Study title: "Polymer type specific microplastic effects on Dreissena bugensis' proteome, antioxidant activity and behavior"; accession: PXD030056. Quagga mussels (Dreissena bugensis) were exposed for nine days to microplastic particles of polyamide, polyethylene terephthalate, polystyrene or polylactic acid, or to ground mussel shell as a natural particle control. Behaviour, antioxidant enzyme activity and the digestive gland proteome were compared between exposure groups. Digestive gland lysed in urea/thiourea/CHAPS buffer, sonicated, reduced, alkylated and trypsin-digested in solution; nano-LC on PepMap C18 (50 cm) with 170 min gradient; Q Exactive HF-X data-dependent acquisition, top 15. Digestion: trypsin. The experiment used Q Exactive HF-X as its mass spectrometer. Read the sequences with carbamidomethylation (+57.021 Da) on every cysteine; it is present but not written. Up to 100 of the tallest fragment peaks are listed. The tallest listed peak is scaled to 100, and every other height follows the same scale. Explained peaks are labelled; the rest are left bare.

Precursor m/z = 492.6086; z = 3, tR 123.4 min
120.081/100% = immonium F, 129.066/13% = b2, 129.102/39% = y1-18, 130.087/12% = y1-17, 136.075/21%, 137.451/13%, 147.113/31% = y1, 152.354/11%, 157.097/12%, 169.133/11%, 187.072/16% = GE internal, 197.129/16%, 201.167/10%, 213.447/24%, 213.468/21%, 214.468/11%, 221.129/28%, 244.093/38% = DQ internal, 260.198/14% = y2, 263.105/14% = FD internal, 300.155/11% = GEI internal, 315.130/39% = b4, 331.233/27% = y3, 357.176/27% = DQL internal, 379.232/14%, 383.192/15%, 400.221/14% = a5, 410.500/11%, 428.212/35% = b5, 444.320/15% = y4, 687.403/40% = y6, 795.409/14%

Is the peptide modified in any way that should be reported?
No modification to report.

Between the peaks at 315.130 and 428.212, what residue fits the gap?
Gap 113.082: leucine or isoleucine (L/I), residue mass 113.084.

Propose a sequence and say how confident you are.
AGGEILTFDQLALK, probability 0.99

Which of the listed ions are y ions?
y1, y2, y3, y4 and y6.

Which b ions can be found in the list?
b2, b4 and b5.

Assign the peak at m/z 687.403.
The peak at m/z 687.403 is y6: the last 6 residues (DQLALK), charge 1+.